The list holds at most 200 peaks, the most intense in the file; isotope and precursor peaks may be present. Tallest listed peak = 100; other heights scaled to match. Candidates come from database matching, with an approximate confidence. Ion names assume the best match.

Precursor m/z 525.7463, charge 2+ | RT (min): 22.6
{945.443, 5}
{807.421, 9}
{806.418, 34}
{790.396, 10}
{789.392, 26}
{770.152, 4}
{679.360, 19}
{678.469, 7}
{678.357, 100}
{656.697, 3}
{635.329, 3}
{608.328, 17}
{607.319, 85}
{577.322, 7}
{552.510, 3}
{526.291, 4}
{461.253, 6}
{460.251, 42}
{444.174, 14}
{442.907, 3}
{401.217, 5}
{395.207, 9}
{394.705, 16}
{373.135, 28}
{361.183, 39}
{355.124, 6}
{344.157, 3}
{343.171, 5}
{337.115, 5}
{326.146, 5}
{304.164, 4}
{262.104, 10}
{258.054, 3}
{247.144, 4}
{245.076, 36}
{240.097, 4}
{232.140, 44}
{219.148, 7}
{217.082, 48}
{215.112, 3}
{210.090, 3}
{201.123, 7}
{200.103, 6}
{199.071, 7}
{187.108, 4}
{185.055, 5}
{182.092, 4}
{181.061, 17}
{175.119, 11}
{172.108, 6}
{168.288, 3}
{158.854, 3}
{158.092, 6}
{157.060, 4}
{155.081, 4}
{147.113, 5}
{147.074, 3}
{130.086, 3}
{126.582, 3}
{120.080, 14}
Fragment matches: 120.080 = Imm-F | 158.092 = y1-NH3+ | 172.108 = int(QA-CO) | 175.119 = y1+ | 200.103 = int(QA) | 215.112 = y2-NH3+ | 217.082 = a2+ | 219.148 = int(FV-CO) | 232.140 = y2+ | 245.076 = b2+ | 247.144 = int(FV) | 304.164 = y5++ | 343.171 = y3-H2O+ | 344.157 = y3-NH3+ | 355.124 = b3-H2O+ | 361.183 = y3+ | 373.135 = b3+ | 394.705 = y7-H2O++ | 395.207 = y7-H2O++ isotope | 444.174 = b4+ | 460.251 = y4+ | 461.253 = y4+ isotope | 607.319 = y5+ | 678.357 = y6+ | 679.360 = y6+ isotope | 789.392 = y7-NH3+ | 790.396 = y7-NH3+ isotope | 806.418 = y7+ | 807.421 = y7+ isotope
First choice: DEQAFVEGR
Confidence: almost certain, 99%
Mods: none | Molecular formula: C44H67N13O17 | Calculated monoisotopic mass: 1049.4778 Da | Mass error: +0.2 ppm | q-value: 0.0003

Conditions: The protein sample was treated with trypsin for digestion. Fragment spectra were generated by HCD and measured on Q Exactive HF.